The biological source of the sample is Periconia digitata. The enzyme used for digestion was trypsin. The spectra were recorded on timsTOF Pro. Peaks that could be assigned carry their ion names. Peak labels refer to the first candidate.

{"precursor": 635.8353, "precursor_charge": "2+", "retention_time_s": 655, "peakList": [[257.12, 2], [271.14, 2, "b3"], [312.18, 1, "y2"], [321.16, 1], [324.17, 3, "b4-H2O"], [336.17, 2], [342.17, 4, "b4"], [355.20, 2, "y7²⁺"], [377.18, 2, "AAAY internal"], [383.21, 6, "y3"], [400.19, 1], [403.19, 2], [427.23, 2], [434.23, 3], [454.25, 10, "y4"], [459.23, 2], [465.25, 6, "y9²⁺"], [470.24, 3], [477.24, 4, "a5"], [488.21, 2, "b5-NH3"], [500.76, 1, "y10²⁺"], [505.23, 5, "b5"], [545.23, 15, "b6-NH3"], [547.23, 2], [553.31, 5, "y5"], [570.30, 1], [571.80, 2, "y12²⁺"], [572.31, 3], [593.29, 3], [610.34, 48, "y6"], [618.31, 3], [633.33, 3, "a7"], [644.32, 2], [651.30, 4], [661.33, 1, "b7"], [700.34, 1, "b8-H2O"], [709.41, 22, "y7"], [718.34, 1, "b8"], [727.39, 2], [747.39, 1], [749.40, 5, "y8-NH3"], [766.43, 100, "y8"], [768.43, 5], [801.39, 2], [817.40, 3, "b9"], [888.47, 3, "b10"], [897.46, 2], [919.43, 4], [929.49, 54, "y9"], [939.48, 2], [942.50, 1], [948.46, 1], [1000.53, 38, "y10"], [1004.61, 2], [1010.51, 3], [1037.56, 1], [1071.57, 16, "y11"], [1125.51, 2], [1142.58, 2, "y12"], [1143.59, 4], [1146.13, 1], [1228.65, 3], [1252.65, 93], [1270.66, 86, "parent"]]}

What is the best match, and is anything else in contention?
* QAAAYGVGVAAHR	99%